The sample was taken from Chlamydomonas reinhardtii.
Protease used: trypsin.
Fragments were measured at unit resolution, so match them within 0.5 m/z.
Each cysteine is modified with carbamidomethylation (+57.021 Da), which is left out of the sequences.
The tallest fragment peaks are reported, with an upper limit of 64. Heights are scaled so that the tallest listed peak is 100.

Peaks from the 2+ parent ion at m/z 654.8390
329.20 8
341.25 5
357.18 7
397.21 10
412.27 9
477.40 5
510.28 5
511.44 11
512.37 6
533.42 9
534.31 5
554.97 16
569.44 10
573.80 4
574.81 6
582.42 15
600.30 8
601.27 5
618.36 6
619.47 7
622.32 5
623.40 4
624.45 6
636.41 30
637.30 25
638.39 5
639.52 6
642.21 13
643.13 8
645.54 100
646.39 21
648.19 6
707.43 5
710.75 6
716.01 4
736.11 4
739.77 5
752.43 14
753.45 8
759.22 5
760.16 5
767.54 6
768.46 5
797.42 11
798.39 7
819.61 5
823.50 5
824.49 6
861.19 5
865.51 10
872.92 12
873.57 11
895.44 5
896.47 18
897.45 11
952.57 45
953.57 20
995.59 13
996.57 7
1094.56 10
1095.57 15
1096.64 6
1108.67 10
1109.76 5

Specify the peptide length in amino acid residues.
Peptide length = 12 residues.

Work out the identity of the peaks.
  397.21 y3
  510.28 y4
  638.39 y5
  752.43 y6
  865.51 y7
  952.57 y8
  1108.67 y10
  554.97 y10²⁺
  619.47 y11²⁺
  357.18 b4
  895.44 b9-NH3
  329.20 a4
  645.54 precursor-H2O²⁺
  753.45 y6 M+1
  953.57 y8 M+1
  1109.76 y10 M+1

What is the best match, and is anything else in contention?
AEGVSLNQLSYK
Confidence: very high

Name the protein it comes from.
PI3K/PI4K catalytic domain-containing protein (CHLRE_16g672049v5, A8J3D6), residues 263 to 274.

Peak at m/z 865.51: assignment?
m/z 865.51 is assigned as y7, that is, the last 7 residues (LNQLSYK), charge 1+.

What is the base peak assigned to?
The signal at m/z 645.54 corresponds to precursor-H2O²⁺, namely the whole peptide after loss of water.

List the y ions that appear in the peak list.
y3, y4, y5, y6, y7, y8, y10 and y11.